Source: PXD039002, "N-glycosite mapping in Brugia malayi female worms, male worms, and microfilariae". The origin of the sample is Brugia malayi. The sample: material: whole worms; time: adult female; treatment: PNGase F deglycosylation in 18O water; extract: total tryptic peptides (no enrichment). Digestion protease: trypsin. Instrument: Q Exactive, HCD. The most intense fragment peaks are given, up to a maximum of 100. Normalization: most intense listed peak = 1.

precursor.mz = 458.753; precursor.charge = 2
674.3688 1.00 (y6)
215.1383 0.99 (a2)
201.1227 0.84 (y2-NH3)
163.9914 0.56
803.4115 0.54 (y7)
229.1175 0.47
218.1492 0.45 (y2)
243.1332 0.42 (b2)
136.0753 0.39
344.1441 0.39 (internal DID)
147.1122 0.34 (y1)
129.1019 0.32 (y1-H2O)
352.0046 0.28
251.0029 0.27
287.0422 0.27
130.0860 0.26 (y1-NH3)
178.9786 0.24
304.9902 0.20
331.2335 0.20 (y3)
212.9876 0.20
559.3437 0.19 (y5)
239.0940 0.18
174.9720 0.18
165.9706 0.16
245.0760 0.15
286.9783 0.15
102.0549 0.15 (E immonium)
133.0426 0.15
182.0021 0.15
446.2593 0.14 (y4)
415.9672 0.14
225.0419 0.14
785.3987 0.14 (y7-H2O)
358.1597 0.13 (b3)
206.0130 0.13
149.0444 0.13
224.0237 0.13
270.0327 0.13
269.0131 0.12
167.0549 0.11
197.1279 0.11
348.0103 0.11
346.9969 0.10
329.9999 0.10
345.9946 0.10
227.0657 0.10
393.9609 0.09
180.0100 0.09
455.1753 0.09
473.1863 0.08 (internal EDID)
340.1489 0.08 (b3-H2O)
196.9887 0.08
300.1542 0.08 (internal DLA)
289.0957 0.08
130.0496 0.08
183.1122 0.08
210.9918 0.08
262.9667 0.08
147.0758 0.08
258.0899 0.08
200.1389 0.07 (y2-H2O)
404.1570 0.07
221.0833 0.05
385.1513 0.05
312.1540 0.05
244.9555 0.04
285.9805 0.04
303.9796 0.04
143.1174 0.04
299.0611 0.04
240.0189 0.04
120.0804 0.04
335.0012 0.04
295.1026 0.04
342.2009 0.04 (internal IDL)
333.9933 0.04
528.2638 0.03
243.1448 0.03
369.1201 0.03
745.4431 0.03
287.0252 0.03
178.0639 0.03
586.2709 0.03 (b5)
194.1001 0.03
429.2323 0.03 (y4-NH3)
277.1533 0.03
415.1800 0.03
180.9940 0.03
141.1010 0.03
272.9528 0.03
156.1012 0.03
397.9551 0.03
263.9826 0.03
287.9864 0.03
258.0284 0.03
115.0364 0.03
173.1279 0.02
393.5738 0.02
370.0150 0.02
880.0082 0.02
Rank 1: LEDIDLAK
How sure: confident
Modified residues: none | Molecular formula: C40H69N9O15 | Calculated mass: 915.4913 Da | Bond coverage: 7 of 7 | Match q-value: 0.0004